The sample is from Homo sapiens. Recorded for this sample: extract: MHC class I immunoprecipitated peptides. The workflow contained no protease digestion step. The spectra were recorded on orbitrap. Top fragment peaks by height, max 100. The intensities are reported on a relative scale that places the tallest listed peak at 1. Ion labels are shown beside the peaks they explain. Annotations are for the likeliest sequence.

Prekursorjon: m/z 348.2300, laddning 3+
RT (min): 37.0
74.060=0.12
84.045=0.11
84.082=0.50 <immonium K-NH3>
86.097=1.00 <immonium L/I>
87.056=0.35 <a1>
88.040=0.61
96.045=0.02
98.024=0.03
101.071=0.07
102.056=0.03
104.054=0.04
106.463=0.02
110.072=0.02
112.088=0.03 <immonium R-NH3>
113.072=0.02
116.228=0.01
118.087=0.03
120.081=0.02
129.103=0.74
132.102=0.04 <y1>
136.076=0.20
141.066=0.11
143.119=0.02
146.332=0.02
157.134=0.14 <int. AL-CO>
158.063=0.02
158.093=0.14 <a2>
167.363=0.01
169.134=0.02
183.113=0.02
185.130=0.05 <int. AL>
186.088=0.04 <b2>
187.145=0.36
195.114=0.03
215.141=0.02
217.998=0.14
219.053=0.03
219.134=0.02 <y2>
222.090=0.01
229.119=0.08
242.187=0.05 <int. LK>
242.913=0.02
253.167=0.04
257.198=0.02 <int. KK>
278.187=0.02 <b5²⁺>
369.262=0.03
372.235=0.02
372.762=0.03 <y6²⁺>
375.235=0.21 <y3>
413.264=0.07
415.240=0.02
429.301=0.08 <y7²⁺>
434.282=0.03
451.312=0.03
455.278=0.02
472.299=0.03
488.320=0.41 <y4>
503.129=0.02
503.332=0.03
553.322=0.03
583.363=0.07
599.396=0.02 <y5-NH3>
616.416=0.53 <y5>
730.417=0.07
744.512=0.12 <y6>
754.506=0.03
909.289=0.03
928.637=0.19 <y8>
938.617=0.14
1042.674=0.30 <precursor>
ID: NALKKIRSL (0.99)
Molecular formula: C46H87N15O12
Theoretical neutral mass: 1041.6659 Da
Matched intensity: 54%
Bond coverage: 8 of 8
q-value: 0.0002
Observed mass: 1041.668 Da
Order not fixed by the main ion series: none